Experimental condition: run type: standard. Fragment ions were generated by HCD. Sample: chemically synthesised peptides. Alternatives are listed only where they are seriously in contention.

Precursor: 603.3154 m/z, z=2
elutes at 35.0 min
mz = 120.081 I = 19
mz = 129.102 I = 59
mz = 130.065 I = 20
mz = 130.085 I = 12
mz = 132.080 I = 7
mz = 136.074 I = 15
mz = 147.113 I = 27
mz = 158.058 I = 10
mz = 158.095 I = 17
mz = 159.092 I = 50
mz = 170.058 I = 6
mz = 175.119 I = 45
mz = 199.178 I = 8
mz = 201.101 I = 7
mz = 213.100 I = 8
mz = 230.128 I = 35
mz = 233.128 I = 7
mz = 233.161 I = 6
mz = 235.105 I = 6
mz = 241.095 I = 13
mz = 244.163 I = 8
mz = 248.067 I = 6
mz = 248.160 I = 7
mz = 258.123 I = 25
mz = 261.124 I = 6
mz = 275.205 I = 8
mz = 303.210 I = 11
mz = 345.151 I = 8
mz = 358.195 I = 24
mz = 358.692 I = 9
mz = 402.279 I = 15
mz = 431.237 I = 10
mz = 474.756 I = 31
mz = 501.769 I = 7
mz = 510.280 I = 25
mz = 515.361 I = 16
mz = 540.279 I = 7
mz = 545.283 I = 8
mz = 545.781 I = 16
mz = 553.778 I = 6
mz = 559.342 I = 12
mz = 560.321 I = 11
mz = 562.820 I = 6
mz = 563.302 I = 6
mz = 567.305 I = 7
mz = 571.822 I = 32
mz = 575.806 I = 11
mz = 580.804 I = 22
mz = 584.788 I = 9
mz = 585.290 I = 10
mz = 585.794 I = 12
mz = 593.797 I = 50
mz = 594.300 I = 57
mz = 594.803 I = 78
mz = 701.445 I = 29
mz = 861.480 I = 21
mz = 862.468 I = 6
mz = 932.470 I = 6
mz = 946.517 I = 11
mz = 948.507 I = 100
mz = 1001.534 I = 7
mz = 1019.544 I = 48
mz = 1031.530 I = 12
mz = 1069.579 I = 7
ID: WASC[Carbamidomethyl]WLVKR (prob. 99%)
Mass error: -1.1 ppm; Bond coverage: 8 of 8; Neutral mass: 1204.616 Da
Peak annotations: 158.095 = y1-NH3, 159.092 = imm. W, 175.119 = y1, 230.128 = a2, 248.067 = int SC[Carbamidomethyl], 258.123 = b2, 303.210 = y2, 345.151 = b3, 402.279 = y3, 431.237 = y6²⁺, 474.756 = y7²⁺, 501.769 = y8-NH3²⁺, 510.280 = y8²⁺, 515.361 = y4, 594.300 = parent-H2O²⁺, 594.803 = parent-NH3²⁺, 701.445 = y5, 861.480 = y6, 948.507 = y7, 1001.534 = y8-H2O, 1019.544 = y8, 1031.530 = b8